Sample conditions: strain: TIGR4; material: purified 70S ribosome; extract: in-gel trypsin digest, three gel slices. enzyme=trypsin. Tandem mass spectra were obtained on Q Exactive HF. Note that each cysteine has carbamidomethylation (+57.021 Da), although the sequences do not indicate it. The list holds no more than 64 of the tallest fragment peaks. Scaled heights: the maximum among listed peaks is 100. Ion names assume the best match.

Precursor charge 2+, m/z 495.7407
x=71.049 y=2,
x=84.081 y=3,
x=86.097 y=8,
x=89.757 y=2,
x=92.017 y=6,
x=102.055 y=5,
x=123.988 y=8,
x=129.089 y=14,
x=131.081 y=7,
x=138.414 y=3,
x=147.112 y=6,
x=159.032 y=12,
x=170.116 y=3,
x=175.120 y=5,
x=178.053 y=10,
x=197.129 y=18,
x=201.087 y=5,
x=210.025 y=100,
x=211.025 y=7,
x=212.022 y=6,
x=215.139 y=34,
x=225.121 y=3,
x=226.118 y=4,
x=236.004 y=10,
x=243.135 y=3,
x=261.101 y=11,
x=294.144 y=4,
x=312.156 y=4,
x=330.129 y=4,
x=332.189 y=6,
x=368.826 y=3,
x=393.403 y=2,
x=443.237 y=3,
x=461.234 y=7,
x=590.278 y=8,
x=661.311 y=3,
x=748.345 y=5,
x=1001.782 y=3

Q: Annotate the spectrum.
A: 147.112 [y1]; 332.189 [y3]; 461.234 [y4]; 590.278 [y5]; 661.311 [y6]; 748.345 [y7]; 243.135 [b2]; 225.121 [b2-H2O]; 312.156 [b3-H2O]; 102.055 [a1]; 215.139 [a2]; 330.129 [internal-AEE]; 84.081 [K-NH3 immonium]; 86.097 [L/I immonium]

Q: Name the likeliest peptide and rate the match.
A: EISAEEANK
Probability correct: 0.99
Not ruled out: none found

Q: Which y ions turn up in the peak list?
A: y1, y3, y4, y5, y6 and y7.

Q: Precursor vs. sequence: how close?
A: The computed m/z is 495.7406; the error is therefore +0.3 ppm.

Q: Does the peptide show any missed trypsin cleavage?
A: There are none.

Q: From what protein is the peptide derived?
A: Iron-compound ABC transporter, iron compound-binding protein (SP_1032, A0A0H2UPT5), residues 258 to 266.